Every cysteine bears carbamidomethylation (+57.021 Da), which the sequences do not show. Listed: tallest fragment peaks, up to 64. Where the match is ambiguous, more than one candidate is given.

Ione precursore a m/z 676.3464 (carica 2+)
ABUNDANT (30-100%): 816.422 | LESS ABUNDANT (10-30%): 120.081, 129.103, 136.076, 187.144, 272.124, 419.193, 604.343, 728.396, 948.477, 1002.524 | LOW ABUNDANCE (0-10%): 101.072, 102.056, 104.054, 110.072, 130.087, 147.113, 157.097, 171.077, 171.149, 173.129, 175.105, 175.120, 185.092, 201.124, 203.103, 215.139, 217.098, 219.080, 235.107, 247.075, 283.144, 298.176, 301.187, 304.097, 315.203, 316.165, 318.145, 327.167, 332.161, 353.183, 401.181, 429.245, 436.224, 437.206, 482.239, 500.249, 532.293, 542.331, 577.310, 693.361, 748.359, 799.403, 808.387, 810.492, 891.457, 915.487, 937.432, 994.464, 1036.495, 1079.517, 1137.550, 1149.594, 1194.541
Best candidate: TTFSVPDTAVASR, 99%
Formula: C58H94N16O21
Monoisotopic mass: 1350.6779 Da
Bond coverage: 6 of 12
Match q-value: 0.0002
From protein: Uncharacterized protein (Tb10.389.0720, Q388W4)
Organism: Trypanosoma brucei
Measured neutral mass: 1350.678 Da
Residues whose order the peaks leave open: P6-D7, T8-S12
Peaks accounted for: {"F immonium": 120.08, "a2": 175.11, "y1": 175.12, "b2-H2O": 185.09, "b2": 203.10, "int. FS-H2O": 217.10, "int. FS": 235.11, "y3-NH3": 316.17, "b3-H2O": 332.16, "b4-H2O": 419.19, "b4": 437.21, "y6": 604.34, "b7": 748.36, "y8-NH3": 799.40, "y8": 816.42, "y9": 915.49, "y10": 1002.52, "y11": 1149.59}

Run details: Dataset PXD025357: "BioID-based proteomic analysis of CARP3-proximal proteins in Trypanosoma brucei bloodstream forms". In terms of species, the sample is from Trypanosoma brucei. Conditions of this sample: material: cells; time: bloodstream form. The peptides come from proteins digested with trypsin. Instrument | Q Exactive. Fragment peaks have been charge-reduced to 1+ wherever their charge could be determined.